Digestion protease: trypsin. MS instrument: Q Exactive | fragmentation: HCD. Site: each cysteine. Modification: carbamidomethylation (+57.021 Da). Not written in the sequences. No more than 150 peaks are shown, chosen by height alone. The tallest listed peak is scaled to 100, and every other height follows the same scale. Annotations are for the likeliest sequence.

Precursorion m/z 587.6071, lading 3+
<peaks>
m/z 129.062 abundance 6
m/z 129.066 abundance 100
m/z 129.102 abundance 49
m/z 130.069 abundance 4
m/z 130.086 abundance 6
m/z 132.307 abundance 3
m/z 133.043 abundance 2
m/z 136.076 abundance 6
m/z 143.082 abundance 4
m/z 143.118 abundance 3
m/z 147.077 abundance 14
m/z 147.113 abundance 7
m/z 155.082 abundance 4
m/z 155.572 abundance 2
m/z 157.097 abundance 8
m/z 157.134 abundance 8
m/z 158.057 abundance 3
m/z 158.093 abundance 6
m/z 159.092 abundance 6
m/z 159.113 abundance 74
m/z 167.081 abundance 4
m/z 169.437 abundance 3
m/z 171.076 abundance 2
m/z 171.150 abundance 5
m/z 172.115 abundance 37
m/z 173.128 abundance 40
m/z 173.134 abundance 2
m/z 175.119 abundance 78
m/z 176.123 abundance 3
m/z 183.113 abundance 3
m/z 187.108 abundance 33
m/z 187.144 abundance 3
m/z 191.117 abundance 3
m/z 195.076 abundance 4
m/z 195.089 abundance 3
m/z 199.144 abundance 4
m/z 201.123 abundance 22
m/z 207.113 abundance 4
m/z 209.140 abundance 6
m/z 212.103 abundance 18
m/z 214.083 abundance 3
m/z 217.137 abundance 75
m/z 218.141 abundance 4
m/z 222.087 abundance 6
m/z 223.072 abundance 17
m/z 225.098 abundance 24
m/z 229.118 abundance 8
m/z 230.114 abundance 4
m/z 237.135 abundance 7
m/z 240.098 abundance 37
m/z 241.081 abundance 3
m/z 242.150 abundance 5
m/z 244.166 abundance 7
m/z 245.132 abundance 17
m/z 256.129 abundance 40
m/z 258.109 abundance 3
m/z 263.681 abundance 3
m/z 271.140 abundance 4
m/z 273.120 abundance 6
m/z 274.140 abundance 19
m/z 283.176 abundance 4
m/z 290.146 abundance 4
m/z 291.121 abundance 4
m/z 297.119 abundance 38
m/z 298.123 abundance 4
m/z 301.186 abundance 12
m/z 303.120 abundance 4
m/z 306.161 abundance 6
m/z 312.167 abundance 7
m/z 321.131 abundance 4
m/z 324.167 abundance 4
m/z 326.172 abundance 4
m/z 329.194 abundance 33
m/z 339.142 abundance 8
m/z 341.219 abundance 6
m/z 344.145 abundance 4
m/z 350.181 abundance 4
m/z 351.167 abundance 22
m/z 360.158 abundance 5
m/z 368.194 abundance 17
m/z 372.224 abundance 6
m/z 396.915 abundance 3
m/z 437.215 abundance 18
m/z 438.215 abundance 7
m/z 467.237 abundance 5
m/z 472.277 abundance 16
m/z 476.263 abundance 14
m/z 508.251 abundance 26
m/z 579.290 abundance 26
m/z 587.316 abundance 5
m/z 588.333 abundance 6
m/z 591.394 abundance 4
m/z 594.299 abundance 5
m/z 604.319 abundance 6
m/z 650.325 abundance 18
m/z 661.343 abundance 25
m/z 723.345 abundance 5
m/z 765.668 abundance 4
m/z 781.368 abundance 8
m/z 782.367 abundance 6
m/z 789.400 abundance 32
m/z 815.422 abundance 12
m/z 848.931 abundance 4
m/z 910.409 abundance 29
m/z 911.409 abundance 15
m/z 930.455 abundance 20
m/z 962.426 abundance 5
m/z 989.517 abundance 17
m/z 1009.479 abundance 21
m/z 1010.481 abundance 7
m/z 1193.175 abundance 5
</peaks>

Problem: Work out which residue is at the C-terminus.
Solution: R (arginine).

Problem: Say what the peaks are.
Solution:
* 175.12 = y1
* 290.15 = y2
* 437.22 = y3
* 508.25 = y4
* 579.29 = y5
* 650.33 = y6
* 781.37 = y7
* 910.41 = y8
* 1009.48 = y9
* 258.11 = b2
* 158.09 = y1-NH3
* 273.12 = y2-NH3
* 240.10 = b2-H2O
* 241.08 = b2-NH3
* 297.12 = b3-H2O
* 962.43 = b9-H2O
* 230.11 = a2
* 271.14 = GVN internal
* 321.13 = NSH-H2O internal
* 324.17 = SHV internal
* 339.14 = NSH internal
* 360.16 = VEM internal
* 176.12 = y1+i
* 298.12 = b3-H2O+i
* 438.22 = y3+i
* 782.37 = y7+i
* 911.41 = y8+i
* 1010.48 = y9+i

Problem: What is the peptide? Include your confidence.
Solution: EQGVNSHVEMAAAFDR
Match confidence: 99%
Close rivals: none in contention